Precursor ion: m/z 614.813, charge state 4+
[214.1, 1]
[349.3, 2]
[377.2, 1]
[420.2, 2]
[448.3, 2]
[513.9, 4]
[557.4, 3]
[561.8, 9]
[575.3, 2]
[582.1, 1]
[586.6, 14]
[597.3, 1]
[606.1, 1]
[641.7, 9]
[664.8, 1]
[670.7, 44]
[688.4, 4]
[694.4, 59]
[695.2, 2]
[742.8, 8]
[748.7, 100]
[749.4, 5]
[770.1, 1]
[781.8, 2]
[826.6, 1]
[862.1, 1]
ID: GGVYASAQALADHAVQAAHGLSSFK
Posterior probability: 90%
Modifications: none | Molecular formula: C108H166N32O34 | Monoisotopic mass: 2455.2244 Da | Matched intensity: 81% | Backbone bonds with an ion: 6 of 24 | Observed mass: 2455.223 Da | Order not shown by the fragments: A7-L10, A11-K25
Fragment matches: 448.3 [b5], 513.9 [y15+++], 641.7 [y19+++], 670.7 [y20+++], 694.4 [y21+++], 742.8 [y22-H2O+++ or y22-NH3+++], 748.7 [y22+++], 781.8 [y23+++]

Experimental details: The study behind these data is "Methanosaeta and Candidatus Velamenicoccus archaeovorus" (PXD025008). Experimental condition: run type: fraction series; organism: Methanosaeta and Candidatus Velamenicoccus archaeovorus (enrichment culture); material: cells; medium: methanogenic medium with limonene as carbon source; extract: 10 000 S pellet (10kS cells); fraction: gel slice 10. For digestion, trypsin was used. Instrument used: LTQ Orbitrap Velos. Fragmentation used: CID. Fragments were measured at unit resolution, so match them within 0.5 m/z.